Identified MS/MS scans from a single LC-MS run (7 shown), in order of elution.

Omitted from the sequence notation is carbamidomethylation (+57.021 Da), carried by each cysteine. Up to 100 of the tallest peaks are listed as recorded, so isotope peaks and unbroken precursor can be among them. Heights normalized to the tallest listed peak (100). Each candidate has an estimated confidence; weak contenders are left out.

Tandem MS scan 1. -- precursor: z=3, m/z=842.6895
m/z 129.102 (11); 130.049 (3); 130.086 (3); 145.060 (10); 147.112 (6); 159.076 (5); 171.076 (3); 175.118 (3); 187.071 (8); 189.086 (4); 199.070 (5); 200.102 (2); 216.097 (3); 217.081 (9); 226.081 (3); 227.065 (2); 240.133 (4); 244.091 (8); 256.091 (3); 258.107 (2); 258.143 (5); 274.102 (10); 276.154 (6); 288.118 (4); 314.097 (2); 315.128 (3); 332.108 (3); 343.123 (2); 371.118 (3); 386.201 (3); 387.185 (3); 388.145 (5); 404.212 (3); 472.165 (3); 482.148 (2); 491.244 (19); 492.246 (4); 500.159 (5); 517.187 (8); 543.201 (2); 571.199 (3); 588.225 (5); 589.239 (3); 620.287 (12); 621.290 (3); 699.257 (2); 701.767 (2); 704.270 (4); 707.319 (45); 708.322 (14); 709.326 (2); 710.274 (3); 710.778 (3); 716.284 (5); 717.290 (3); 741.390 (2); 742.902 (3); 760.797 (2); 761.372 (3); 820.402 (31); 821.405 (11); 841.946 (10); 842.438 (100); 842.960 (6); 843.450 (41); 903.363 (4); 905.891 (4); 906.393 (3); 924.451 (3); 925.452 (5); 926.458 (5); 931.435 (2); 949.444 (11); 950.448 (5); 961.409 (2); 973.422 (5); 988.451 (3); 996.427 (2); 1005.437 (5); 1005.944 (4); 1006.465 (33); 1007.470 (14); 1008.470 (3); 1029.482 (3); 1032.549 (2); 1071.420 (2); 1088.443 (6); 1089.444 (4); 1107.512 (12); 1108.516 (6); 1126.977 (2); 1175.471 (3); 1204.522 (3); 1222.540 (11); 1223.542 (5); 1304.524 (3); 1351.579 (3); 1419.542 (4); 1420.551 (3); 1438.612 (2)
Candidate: SGENEAQKEDSEDTGELSESQEK (high)
Mods: none
Calculated monoisotopic mass: 2525.0525 Da
Precursor error: -2.3 ppm
Bond coverage: 20 of 22
Matched peaks:
* 129.102 = y1-H2O
* 130.086 = y1-NH3
* 145.060 = b2
* 147.112 = y1
* 159.076 = internal-TG
* 187.071 = internal-GE
* 189.086 = internal-SE-CO
* 199.070 = internal-SE-H2O
* 200.102 = internal-AQ
* 216.097 = internal-SQ
* 217.081 = internal-SE
* 226.081 = internal-EN-H2O
* 244.091 = internal-EN
* 256.091 = b3-H2O
* 258.107 = internal-QE
* 258.143 = y2-H2O
* 274.102 = b3
* 276.154 = y2
* 288.118 = internal-TGE
* 314.097 = internal-EDS-H2O
* 315.128 = internal-NEA
* 332.108 = internal-EDS
* 371.118 = b4-NH3
* 386.201 = y3-H2O
* 387.185 = y3-NH3
* 388.145 = b4
* 404.212 = y3
* 491.244 = y4
* 492.246 = y4 13C
* 500.159 = b5-NH3
* 517.187 = b5
* 571.199 = b6-NH3
* 588.225 = b6
* 620.287 = y5
* 621.290 = y5 13C
* 699.257 = b7-NH3
* 701.767 = b13-NH3++
* 707.319 = y6
* 708.322 = y6 13C
* 709.326 = y6 13C2
* 710.274 = b13++
* 710.778 = b13++ 13C
* 716.284 = b7
* 717.290 = b7 13C
* 760.797 = b14++
* 820.402 = y7
* 821.405 = y7 13C
* 905.891 = y16++
* 906.393 = y16++ 13C
* 931.435 = y8-H2O
* 949.444 = y8
* 950.448 = y8 13C
* 961.409 = y17-NH3++
* 973.422 = b9
* 988.451 = y9-H2O
* 996.427 = y18-H2O++
* 1005.437 = y18++
* 1005.944 = y18++ 13C
* 1006.465 = y9
* 1007.470 = y9 13C
* 1008.470 = y9 13C2
* 1071.420 = b10-NH3
* 1088.443 = b10
* 1089.444 = b10 13C
* 1107.512 = y10
* 1108.516 = y10 13C
* 1126.977 = y20++
* 1175.471 = b11
* 1204.522 = y11-H2O
* 1222.540 = y11
* 1223.542 = y11 13C
* 1304.524 = b12
* 1351.579 = y12
* 1419.542 = b13
* 1420.551 = b13 13C
* 1438.612 = y13

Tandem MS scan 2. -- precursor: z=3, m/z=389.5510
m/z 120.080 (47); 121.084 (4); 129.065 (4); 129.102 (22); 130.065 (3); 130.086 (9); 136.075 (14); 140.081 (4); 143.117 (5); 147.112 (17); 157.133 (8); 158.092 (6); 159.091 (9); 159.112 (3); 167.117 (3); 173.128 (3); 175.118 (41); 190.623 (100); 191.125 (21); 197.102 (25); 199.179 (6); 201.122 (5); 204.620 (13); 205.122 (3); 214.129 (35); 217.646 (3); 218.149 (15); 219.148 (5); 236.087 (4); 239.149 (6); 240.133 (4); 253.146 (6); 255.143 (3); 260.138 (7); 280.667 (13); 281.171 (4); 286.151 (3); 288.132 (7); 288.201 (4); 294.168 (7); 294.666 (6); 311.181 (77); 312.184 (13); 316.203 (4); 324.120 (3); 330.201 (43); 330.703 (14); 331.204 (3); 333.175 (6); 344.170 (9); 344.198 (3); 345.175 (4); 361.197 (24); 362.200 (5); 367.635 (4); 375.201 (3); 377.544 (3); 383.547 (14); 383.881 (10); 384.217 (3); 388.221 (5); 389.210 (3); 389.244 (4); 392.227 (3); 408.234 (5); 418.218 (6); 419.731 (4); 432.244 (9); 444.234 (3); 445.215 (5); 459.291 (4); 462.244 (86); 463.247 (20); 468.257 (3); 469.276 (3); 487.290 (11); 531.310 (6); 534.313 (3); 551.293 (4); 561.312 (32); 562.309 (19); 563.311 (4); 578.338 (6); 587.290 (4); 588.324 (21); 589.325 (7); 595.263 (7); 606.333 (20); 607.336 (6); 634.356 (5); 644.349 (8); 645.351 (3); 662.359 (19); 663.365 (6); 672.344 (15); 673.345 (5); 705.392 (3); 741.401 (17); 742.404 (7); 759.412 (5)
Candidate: GRPPPTVTWR (high)
Mods: none
Calculated monoisotopic mass: 1165.6356 Da
Precursor error: -3.8 ppm
Bond coverage: 8 of 9
Matched peaks:
* 158.092 = y1-NH3
* 159.091 = immonium W
* 173.128 = internal-TV-CO
* 175.118 = y1
* 197.102 = b2-NH3
* 201.122 = internal-TV
* 204.620 = b4++
* 205.122 = b4++ 13C
* 214.129 = b2
* 253.146 = b5++
* 260.138 = internal-TW-CO
* 288.132 = internal-TW
* 294.666 = b6-H2O++
* 311.181 = b3
* 312.184 = b3 13C
* 344.170 = y2-NH3
* 344.198 = b7-H2O++
* 345.175 = y2-NH3 13C
* 361.197 = y2
* 362.200 = y2 13C
* 383.547 = prec-H2O+++
* 383.881 = prec-H2O+++ 13C
* 384.217 = prec-H2O+++ 13C2
* 408.234 = b4
* 419.731 = y7-H2O++
* 444.234 = y3-H2O
* 445.215 = y3-NH3
* 462.244 = y3
* 463.247 = y3 13C
* 468.257 = y8-H2O++
* 561.312 = y4
* 578.338 = a6
* 588.324 = b6-H2O
* 589.325 = b6-H2O 13C
* 606.333 = b6
* 607.336 = b6 13C
* 644.349 = y5-H2O
* 645.351 = y5-H2O 13C
* 662.359 = y5
* 663.365 = y5 13C
* 741.401 = y6-H2O
* 742.404 = y6-H2O 13C
* 759.412 = y6

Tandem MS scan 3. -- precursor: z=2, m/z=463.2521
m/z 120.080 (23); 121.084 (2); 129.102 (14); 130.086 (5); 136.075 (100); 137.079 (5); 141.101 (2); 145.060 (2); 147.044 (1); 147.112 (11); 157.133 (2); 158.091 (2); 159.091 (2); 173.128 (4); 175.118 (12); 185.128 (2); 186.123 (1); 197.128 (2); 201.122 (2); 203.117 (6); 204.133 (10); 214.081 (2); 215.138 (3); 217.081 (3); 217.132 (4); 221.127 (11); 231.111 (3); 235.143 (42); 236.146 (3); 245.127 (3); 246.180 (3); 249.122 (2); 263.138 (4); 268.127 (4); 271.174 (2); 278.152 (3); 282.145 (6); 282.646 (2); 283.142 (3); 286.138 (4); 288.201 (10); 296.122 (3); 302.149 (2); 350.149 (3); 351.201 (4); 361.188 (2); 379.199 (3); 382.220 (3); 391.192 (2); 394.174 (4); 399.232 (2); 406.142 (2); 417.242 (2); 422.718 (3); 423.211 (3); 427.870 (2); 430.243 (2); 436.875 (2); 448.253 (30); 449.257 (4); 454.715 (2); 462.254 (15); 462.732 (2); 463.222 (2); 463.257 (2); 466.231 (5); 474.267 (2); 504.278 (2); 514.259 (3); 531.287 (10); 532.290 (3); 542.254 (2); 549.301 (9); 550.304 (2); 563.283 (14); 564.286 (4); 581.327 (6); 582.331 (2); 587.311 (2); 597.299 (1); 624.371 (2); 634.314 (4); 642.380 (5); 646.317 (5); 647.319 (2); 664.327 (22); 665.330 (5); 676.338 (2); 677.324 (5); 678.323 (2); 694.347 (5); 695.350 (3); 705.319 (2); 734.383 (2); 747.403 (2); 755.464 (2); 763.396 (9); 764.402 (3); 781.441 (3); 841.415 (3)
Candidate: GSSITFSVK (fairly high)
Mods: none
Calculated monoisotopic mass: 924.4916 Da
Precursor error: -2.2 ppm
Bond coverage: 4 of 8
Matched peaks:
* 120.080 = immonium F
* 121.084 = immonium F 13C
* 129.102 = y1-H2O
* 130.086 = y1-NH3
* 145.060 = b2
* 147.112 = y1
* 214.081 = b3-H2O
* 246.180 = y2
* 382.220 = y7-H2O++
* 581.327 = y5
* 582.331 = y5 13C
* 781.441 = y7

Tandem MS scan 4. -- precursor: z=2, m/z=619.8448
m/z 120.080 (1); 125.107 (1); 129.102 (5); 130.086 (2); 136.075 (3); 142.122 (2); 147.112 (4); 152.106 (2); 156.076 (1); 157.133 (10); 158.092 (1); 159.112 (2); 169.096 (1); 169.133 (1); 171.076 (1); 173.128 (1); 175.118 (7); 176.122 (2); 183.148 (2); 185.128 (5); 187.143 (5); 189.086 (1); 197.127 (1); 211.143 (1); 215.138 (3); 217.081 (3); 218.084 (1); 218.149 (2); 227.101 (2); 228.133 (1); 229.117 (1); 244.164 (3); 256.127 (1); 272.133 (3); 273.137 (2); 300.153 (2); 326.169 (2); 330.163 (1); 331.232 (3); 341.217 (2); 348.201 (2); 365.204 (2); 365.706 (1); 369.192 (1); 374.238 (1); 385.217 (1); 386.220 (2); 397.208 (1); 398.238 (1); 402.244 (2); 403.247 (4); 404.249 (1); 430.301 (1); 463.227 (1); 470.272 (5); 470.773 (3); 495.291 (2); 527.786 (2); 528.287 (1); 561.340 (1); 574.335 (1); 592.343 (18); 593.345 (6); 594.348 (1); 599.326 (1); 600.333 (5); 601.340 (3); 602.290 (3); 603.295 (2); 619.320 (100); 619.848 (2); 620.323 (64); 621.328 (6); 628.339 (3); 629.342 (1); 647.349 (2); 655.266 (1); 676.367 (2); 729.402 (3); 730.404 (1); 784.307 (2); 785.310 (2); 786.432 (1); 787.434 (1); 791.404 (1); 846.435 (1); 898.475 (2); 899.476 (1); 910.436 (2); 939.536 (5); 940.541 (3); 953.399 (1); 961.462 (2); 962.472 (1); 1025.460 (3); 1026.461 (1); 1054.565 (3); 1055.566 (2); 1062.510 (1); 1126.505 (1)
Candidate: ALDPLHPPGPPK (high)
Mods: none
Calculated monoisotopic mass: 1237.6819 Da
Precursor error: -5.5 ppm
Bond coverage: 10 of 11
Matched peaks:
* 129.102 = y1-H2O
* 130.086 = y1-NH3
* 147.112 = y1
* 157.133 = a2
* 185.128 = b2
* 244.164 = y2
* 300.153 = b3
* 326.169 = internal-LDP
* 341.217 = y3
* 348.201 = internal-PLH
* 365.204 = y7++
* 365.706 = y7++ 13C
* 397.208 = b4
* 398.238 = y4
* 463.227 = internal-DPLH
* 470.272 = y9++
* 470.773 = y9++ 13C
* 495.291 = y5
* 527.786 = y10++
* 528.287 = y10++ 13C
* 592.343 = y6
* 593.345 = y6 13C
* 594.348 = y6 13C2
* 599.326 = internal-PLHPPG
* 619.848 = prec++
* 647.349 = b6
* 729.402 = y7
* 730.404 = y7 13C
* 898.475 = b9
* 899.476 = b9 13C
* 939.536 = y9
* 940.541 = y9 13C
* 1054.565 = y10
* 1055.566 = y10 13C
Probably co-isolated: LTDSM[Oxidation]DMVLAK (2+), giving b2 215.138, y2 218.149, b3 330.163, y3 331.232, y4 430.301, y5 561.340, y6 676.367, y8 910.436, y9 1025.460, y10 1126.505

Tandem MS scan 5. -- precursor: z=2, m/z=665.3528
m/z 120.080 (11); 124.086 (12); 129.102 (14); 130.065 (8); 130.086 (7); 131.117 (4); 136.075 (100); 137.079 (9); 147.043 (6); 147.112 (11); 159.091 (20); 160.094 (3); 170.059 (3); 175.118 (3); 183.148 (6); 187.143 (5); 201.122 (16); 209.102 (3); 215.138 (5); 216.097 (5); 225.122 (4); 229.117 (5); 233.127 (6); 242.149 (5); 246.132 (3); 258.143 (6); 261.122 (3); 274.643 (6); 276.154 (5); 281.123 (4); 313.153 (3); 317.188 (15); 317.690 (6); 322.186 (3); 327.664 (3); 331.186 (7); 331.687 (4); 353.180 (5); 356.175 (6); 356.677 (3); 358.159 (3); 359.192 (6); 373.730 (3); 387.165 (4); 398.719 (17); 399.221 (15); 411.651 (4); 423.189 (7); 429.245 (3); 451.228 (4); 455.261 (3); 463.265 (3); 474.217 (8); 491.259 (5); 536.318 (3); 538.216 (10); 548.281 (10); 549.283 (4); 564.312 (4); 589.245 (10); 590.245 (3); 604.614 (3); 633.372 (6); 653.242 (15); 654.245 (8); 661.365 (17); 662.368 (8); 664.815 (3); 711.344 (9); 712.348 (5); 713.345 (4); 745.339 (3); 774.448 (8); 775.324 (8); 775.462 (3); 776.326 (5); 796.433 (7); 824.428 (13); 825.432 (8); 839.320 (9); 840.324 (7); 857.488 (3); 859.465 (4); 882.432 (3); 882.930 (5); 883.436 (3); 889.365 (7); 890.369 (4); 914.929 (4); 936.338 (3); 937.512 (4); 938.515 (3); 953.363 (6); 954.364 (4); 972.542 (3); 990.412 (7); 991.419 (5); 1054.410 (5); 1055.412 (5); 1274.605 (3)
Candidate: DIELSEHFLVK (fairly high)
Mods: none
Calculated monoisotopic mass: 1328.6976 Da
Precursor error: -4.9 ppm
Bond coverage: 4 of 10
Matched peaks:
* 120.080 = immonium F
* 129.102 = y1-H2O
* 130.086 = y1-NH3
* 147.112 = y1
* 201.122 = a2
* 229.117 = b2
* 358.159 = b3
* 859.465 = y7
* 972.542 = y8

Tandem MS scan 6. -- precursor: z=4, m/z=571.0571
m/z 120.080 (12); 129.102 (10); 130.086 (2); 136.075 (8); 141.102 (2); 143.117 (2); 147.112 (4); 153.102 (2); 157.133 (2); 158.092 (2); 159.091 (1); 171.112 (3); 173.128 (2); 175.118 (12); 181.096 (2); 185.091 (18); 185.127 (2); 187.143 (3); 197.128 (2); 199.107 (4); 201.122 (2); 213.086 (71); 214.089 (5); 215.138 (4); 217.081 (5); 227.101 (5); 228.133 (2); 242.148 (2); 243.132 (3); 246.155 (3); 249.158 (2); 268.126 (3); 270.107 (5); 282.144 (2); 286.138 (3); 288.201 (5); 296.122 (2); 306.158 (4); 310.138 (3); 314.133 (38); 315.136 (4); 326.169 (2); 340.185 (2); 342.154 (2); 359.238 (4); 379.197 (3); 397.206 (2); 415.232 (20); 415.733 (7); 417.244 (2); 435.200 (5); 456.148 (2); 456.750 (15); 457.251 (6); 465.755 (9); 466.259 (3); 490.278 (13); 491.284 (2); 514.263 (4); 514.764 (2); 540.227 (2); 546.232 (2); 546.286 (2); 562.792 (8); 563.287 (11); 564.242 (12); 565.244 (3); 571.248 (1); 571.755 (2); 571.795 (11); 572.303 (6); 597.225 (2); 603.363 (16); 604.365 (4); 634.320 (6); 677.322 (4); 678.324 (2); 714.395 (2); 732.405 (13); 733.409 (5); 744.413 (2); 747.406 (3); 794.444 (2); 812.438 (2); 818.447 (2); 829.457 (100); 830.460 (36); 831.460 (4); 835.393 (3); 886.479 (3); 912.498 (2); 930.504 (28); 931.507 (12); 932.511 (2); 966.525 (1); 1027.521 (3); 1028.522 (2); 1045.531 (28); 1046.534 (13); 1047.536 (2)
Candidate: FGHTKVFFKAGLLGTLEEMR (fairly high)
Mods: none
Calculated monoisotopic mass: 2280.2089 Da
Precursor error: -4.2 ppm
Bond coverage: 7 of 19
Matched peaks:
* 120.080 = immonium F
* 158.092 = y1-NH3
* 175.118 = y1
* 306.158 = y2
* 342.154 = b3
* 435.200 = y3
* 546.232 = y4-H2O
* 564.242 = y4
* 565.244 = y4 13C
* 677.322 = y5
* 678.324 = y5 13C
* 835.393 = y7
* 1045.531 = b19-NH3++

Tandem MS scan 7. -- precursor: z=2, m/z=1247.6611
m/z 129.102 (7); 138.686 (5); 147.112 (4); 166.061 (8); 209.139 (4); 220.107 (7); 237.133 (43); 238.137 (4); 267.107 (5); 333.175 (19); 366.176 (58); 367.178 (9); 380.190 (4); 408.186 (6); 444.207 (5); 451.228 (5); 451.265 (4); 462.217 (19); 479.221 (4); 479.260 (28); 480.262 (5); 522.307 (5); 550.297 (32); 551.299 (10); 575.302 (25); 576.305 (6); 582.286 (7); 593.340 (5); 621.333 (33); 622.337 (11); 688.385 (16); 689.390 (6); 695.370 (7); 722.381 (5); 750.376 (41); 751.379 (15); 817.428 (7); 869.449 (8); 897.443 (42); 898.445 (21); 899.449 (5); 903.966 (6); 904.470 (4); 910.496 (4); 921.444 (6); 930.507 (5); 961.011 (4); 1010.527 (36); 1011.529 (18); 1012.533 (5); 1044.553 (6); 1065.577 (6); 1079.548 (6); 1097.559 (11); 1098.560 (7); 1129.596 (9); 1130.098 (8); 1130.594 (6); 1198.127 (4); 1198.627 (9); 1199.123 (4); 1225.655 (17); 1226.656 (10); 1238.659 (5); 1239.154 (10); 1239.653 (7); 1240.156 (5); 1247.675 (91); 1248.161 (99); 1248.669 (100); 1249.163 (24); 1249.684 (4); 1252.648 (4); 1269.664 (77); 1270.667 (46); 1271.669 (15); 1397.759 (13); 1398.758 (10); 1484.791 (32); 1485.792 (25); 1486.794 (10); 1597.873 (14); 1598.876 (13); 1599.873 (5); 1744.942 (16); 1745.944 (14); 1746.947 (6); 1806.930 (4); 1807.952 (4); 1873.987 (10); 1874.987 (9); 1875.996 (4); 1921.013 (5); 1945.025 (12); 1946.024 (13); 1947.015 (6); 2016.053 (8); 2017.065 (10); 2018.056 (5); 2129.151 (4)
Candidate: VHELAAEFISKPQNLEILEGEK (high)
Mods: none
Calculated monoisotopic mass: 2493.3115 Da
Precursor error: -1.5 ppm
Bond coverage: 19 of 21
Matched peaks:
* 129.102 = y1-H2O
* 147.112 = y1
* 209.139 = a2
* 237.133 = b2
* 238.137 = b2 13C
* 267.107 = internal-HE
* 333.175 = y3
* 366.176 = b3
* 367.178 = b3 13C
* 380.190 = internal-HEL
* 444.207 = y4-H2O
* 451.228 = internal-HELA
* 451.265 = a4
* 462.217 = y4
* 479.260 = b4
* 480.262 = b4 13C
* 550.297 = b5
* 551.299 = b5 13C
* 575.302 = y5
* 576.305 = y5 13C
* 582.286 = internal-PQNLE
* 593.340 = a6
* 621.333 = b6
* 622.337 = b6 13C
* 688.385 = y6
* 689.390 = y6 13C
* 695.370 = internal-PQNLEI
* 722.381 = a7
* 750.376 = b7
* 751.379 = b7 13C
* 817.428 = y7
* 869.449 = a8
* 897.443 = b8
* 898.445 = b8 13C
* 899.449 = b8 13C2
* 903.966 = b16++
* 904.470 = b16++ 13C
* 930.507 = y8
* 1010.527 = b9
* 1011.529 = b9 13C
* 1012.533 = b9 13C2
* 1044.553 = y9
* 1079.548 = b10-H2O
* 1097.559 = b10
* 1098.560 = b10 13C
* 1129.596 = y20++
* 1130.098 = y20++ 13C
* 1130.594 = y20++ 13C2
* 1198.127 = y21++
* 1198.627 = y21++ 13C
* 1199.123 = y21++ 13C2
* 1225.655 = b11
* 1226.656 = b11 13C
* 1238.659 = prec-H2O++
* 1239.154 = prec-NH3++
* 1239.653 = prec-NH3++ 13C
* 1240.156 = prec-NH3++ 13C2
* 1252.648 = y11-NH3
* 1269.664 = y11
* 1270.667 = y11 13C
* 1271.669 = y11 13C2
* 1397.759 = y12
* 1398.758 = y12 13C
* 1484.791 = y13
* 1485.792 = y13 13C
* 1486.794 = y13 13C2
* 1597.873 = y14
* 1598.876 = y14 13C
* 1599.873 = y14 13C2
* 1744.942 = y15
* 1745.944 = y15 13C
* 1746.947 = y15 13C2
* 1806.930 = b16
* 1873.987 = y16
* 1874.987 = y16 13C
* 1875.996 = y16 13C2
* 1945.025 = y17
* 1946.024 = y17 13C
* 1947.015 = y17 13C2
* 2016.053 = y18
* 2017.065 = y18 13C
* 2018.056 = y18 13C2
* 2129.151 = y19

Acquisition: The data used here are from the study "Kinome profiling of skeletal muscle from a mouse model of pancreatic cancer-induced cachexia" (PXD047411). Source organism: Mus musculus. Sample conditions: strain: C57BL/6J; material: quadriceps muscle; extract: multiplexed kinase inhibitor bead enrichment. Protease for the digest: trypsin. Run on Q Exactive HF, fragmented with HCD.